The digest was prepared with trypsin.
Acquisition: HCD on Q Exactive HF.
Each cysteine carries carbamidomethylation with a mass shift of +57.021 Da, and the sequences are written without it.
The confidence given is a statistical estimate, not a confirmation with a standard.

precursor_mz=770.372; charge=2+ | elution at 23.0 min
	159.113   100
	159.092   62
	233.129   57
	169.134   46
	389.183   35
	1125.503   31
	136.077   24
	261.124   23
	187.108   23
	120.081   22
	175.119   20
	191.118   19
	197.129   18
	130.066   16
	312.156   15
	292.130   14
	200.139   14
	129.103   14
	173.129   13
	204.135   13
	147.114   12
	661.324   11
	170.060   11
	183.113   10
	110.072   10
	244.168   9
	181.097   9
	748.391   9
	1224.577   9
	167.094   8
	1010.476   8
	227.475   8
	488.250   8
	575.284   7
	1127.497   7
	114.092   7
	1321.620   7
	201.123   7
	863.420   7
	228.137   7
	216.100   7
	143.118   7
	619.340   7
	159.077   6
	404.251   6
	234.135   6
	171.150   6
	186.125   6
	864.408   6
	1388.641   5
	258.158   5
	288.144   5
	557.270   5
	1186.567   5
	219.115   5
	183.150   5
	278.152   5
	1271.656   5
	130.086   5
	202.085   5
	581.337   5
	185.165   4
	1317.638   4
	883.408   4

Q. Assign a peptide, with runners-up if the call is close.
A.
1. AFPVDFDESQSIGK [99%]

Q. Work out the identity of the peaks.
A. 1125.503 y10, 187.108 y2-NH3, 120.081 imm. F, 191.118 a2, 312.156 int. PVD, 129.103 y1-H2O, 204.135 y2, 147.114 y1, 661.324 y12++, 748.391 y7, 1224.577 y11, 1010.476 y9, 1321.620 y12, 863.420 y8, 619.340 y6, 404.251 y4, 186.125 y2-H2O, 219.115 b2, 130.086 y1-NH3

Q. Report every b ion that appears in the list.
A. b2.

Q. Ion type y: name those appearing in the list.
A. y1, y2, y4, y6, y7, y8, y9, y10, y11 and y12.

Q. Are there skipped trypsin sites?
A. No.